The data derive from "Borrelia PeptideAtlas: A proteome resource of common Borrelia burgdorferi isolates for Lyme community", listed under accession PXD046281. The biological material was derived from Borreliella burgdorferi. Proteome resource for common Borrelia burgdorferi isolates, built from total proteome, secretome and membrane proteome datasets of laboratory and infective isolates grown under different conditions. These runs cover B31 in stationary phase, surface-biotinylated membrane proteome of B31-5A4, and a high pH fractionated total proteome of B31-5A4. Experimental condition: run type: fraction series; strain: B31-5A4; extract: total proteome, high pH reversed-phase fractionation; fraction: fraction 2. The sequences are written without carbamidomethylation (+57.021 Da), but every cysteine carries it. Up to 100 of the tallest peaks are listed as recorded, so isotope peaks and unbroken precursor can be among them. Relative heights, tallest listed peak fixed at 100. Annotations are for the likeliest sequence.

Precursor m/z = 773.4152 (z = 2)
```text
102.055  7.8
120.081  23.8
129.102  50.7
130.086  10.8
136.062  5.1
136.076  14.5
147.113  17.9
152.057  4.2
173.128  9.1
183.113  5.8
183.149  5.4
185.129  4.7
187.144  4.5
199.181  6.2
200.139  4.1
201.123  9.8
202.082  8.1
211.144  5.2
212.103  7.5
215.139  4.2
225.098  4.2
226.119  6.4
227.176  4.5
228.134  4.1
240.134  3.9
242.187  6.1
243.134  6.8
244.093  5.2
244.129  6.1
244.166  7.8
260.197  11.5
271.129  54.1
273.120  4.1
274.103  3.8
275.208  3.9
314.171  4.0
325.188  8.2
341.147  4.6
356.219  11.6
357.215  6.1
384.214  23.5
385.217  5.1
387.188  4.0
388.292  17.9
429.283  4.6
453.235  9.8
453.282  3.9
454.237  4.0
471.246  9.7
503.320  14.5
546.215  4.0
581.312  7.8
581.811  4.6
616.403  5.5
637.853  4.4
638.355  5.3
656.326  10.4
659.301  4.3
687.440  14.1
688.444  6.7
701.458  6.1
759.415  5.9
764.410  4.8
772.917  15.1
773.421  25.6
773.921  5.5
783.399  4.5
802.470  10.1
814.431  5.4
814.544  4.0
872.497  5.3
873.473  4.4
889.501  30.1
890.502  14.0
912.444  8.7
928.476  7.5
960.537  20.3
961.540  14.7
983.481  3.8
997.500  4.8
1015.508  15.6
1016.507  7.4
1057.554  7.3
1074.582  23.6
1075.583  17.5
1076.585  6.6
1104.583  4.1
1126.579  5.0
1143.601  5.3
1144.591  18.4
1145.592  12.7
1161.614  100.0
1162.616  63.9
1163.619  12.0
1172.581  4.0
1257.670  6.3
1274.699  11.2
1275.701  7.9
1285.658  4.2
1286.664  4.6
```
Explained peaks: -
Leading candidate: no confident match